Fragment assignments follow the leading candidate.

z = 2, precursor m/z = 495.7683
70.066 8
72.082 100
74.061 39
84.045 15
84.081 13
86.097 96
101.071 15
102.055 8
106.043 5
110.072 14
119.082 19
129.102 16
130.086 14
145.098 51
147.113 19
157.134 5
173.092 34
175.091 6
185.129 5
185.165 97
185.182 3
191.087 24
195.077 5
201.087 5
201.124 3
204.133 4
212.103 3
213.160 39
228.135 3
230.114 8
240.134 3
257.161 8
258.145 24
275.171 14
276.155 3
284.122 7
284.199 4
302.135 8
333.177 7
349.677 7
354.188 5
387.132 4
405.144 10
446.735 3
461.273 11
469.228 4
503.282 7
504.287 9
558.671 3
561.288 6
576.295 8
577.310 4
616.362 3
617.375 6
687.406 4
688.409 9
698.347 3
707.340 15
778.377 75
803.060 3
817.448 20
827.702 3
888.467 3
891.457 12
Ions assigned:
ion	m/z
y(1)	147.11
y(2)	275.17
y(4)	461.27
y(5)	576.30
y(6)	707.34
y(7)	778.38
y(8)	891.46
b(2)	213.16
b(3)	284.20
y(1)-H2O	129.10
y(1)-NH3	130.09
y(2)-H2O	257.16
y(2)-NH3	258.15
b(7)-H2O	698.35
a(2)	185.17
internal-LA-CO	157.13
internal-LA	185.13
internal-VQ	228.14
internal-DSV-H2O	284.12
internal-DSV	302.14
internal-AMDS	405.14
immonium V	72.08
immonium Q-NH3	84.05
immonium K-NH3	84.08
immonium L/I	86.10
immonium Q	101.07
Putative peptide: VLAMDSVQK, confident
Molecular formula: C42H75N11O14S | Calculated mass: 989.5216 Da | Precursor error: +0.5 ppm | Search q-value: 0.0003 | Taxon: Streptomyces rimosus | Observed mass: 989.522 Da

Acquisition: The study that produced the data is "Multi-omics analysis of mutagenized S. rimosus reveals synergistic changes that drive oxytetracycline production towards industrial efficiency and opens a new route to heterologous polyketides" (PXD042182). Species sampled: Streptomyces rimosus subsp. rimosus. Conditions of this sample: material: cells. Protease: trypsin. Note that the instrument was Q Exactive HF. Where isotope peaks gave a fragment's charge, it was converted to its singly charged m/z.